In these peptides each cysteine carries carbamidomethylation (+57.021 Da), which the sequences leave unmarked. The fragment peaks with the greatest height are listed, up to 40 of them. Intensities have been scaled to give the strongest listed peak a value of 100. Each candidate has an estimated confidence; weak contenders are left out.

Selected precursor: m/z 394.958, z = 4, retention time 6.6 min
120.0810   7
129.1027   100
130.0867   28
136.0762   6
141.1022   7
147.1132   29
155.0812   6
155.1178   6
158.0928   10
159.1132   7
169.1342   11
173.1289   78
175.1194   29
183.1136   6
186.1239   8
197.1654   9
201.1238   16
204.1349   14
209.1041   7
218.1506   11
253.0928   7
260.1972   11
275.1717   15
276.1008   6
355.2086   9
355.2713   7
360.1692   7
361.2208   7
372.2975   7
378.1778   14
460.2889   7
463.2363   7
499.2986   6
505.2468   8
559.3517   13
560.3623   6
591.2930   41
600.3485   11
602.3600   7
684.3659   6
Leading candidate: KILQAEEGDTHHAK (confidence 90%)
Molecular formula: C67H109N21O23 | Monoisotopic mass: 1575.8005 Da | Explained intensity: 35% | Backbone bonds with an ion: 4 of 13 | Measured neutral mass: 1575.803 Da
Ions assigned:
120.0810   7 = ?
129.1027   100 = y1-H2O+
130.0867   28 = y1-NH3+
136.0762   6 = ?
141.1022   7 = ?
147.1132   29 = y1+
155.0812   6 = ?
155.1178   6 = ?
158.0928   10 = ?
159.1132   7 = ?
169.1342   11 = b3-H2O++
173.1289   78 = ?
175.1194   29 = ?
183.1136   6 = ?
186.1239   8 = ?
197.1654   9 = ?
201.1238   16 = y2-NH3+
204.1349   14 = ?
209.1041   7 = ?
218.1506   11 = y2+
253.0928   7 = ?
260.1972   11 = ?
275.1717   15 = ?
276.1008   6 = ?
355.2086   9 = y3+
355.2713   7 = b3+
360.1692   7 = ?
361.2208   7 = ?
372.2975   7 = ?
378.1778   14 = ?
460.2889   7 = ?
463.2363   7 = ?
499.2986   6 = ?
505.2468   8 = ?
559.3517   13 = ?
560.3623   6 = ?
591.2930   41 = ?
600.3485   11 = ?
602.3600   7 = ?
684.3659   6 = ?

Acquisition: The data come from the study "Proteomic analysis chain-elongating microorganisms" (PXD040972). Enzyme: trypsin. The spectra come from Q Exactive, and fragmentation was by HCD.